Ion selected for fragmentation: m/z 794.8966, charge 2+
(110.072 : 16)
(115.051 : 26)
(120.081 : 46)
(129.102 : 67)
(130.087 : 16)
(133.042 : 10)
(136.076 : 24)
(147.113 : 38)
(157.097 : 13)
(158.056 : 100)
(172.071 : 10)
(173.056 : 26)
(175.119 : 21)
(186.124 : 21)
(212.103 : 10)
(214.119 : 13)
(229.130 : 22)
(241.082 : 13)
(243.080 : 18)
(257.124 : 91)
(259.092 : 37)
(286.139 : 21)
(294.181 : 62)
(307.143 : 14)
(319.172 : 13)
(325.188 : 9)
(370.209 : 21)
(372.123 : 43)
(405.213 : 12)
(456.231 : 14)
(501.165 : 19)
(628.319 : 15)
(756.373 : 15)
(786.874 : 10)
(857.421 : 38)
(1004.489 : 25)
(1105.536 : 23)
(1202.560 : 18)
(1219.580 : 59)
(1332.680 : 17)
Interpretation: (+43.01)-NVINTFTQTAHSGR (prob. 99%)
Formula: C66H105N23O23; Calculated mass: 1587.7754 Da; Protein: NADPH:adrenodoxin oxidoreductase, mitochondrial (FDXR, P22570); Residues: 91-104; Neutral mass: 1587.779 Da; Order taken from the database: T9-A10, S12-G13
Annotated peaks: 110.07 Imm-H | 120.08 Imm-F | 158.06 b1 | 175.12 y1 | 229.13 a2 | 257.12 b2 | 319.17 y3 | 370.21 b3 | 456.23 y4 | 628.32 y6 | 756.37 y7 | 857.42 y8 | 1004.49 y9 | 1105.54 y10 | 1202.56 y11-NH3 | 1219.58 y11

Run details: Organism of origin: Homo sapiens. Conditions of this sample: material: lung tissue; clinical group: lung squamous cell carcinoma tumor; method: label-free LC-MS/MS, Q Exactive, basic reversed-phase fractionation; fraction: bRPLC fraction 01. Proteins were cut into peptides with trypsin. Tandem mass spectra were obtained by HCD.